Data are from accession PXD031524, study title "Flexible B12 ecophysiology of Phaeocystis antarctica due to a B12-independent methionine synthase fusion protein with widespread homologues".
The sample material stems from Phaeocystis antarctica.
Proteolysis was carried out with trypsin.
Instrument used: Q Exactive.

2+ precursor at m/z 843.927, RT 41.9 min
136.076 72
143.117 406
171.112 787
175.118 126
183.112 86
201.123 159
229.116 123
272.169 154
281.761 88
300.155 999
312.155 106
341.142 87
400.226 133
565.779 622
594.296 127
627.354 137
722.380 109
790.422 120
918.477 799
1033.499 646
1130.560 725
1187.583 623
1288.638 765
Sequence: AEVLSGKESAWEAGPR
Assignment confidence: very likely
Could also be: none
Modifications: none; Elemental formula: C73H115N21O25; Calculated mass: 1685.8373 Da; Share of listed intensity explained: 48%; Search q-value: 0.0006; Measured neutral mass: 1685.839 Da; Order taken from the database: A1-V3, L4-S5, K7-E12, A13-G14
What each peak is: 175.118 = y1+, 183.112 = int(LS-H2O), 201.123 = int(LS), 229.116 = int(EV), 272.169 = y2+, 300.155 = b3+, 400.226 = y4+, 565.779 = y10++, 594.296 = y11++, 1130.560 = y10+, 1187.583 = y11+